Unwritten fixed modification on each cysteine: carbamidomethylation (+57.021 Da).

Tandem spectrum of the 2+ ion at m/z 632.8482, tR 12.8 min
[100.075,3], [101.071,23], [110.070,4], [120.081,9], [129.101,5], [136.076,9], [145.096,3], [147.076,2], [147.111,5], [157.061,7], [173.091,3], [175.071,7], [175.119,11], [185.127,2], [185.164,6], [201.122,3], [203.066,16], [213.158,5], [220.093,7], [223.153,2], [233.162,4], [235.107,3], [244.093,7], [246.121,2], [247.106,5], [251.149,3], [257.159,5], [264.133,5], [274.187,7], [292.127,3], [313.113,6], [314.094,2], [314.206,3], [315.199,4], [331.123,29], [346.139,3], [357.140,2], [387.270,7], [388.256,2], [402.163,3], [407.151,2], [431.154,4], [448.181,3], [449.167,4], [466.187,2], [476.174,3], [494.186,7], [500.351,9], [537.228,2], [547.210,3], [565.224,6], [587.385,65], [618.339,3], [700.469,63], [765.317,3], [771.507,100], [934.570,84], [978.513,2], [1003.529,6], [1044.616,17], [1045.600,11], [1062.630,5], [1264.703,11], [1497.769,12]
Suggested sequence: SDQYAISLIVR
Confidence: near certain, 99%
PTMs: none
Theoretical neutral mass: 1263.6823 Da
Backbone bonds with an ion: 9 of 10
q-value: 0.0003
Measured neutral mass: 1263.682 Da
Assignments: 771.507 [y7], 934.570 [y8], 587.385 [y5], 700.469 [y6], 331.123 [b3], 101.071 [imm(Q)], 1044.616 [y9-18], 203.066 [b2], 175.119 [y1], 1045.600 [y9-17], 500.351 [y4], 136.076 [imm(Y)], 494.186 [b4], 387.270 [y3], 244.093 [int(DQ)], 175.071 [a2], 274.187 [y2], 185.164 [int(IV-28)], 565.224 [b5], 313.113 [b3-18], 257.159 [y2-17], 213.158 [int(IV)], 264.133 [int(QY-28)], 1062.630 [y9], 547.210 [b5-18], 235.107 [int(YA)], 201.122 [int(IS)], 476.174 [b4-18], 292.127 [int(QY)], 314.206 [int(ISL)], 314.094 [b3-17], 537.228 [a5], 185.127 [int(AI)]

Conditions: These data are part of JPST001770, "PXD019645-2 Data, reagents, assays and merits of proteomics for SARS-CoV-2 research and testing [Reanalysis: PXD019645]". The proteins were cleaved with trypsin. Instrument used: Orbitrap Fusion Lumos.